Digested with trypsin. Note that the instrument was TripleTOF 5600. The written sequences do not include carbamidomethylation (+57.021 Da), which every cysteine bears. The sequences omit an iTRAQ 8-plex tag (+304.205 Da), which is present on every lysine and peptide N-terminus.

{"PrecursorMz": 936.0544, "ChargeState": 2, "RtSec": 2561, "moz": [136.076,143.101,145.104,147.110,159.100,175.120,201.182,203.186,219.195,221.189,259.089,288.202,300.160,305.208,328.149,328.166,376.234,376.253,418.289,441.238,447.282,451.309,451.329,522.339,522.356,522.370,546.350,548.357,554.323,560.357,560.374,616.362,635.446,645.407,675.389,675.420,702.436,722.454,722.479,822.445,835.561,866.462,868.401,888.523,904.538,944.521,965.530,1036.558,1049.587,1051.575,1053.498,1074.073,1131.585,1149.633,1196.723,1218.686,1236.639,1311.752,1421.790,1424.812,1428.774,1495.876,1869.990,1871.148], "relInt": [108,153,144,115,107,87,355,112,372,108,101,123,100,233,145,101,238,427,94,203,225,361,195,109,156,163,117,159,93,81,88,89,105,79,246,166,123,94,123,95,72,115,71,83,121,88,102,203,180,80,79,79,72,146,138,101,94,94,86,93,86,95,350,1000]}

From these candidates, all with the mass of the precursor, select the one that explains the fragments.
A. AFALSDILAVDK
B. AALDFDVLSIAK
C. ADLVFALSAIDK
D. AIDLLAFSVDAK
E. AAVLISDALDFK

The peptide is AALDFDVLSIAK (B).

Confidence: 0.99
Ion assignments:
b1	376.253
y1	451.309
b4	675.389
b2	447.282
b7	1036.558
y2	522.356
b8	1149.633
y8	1196.723
y4	722.479
y3	635.446
b9-18	1218.686
y11	1495.876
y9	1311.752
y10	1424.812
b3	560.374
y5	835.561